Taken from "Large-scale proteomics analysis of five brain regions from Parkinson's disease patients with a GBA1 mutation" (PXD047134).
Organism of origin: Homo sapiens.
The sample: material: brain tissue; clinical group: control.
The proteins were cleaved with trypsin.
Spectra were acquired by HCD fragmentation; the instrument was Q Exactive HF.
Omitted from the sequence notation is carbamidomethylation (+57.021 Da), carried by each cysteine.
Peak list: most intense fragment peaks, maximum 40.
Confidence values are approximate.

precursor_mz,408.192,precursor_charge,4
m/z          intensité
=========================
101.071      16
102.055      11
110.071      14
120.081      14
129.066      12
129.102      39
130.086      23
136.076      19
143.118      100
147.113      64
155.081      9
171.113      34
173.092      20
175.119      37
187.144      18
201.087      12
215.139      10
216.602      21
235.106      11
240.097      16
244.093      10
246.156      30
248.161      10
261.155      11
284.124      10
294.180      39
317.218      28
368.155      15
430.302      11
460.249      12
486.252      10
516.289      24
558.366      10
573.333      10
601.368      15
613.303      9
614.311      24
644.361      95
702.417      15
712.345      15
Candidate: MTHTLPSSYHNDAR
Match confidence: 0.60
Could also be: CLEMKYGNEIMNK, probability 0.10; something unlisted, probability 0.30
Peak annotations (first sequence): imm(H) 110.071, imm(Y) 136.076, y1 175.119, y2 246.156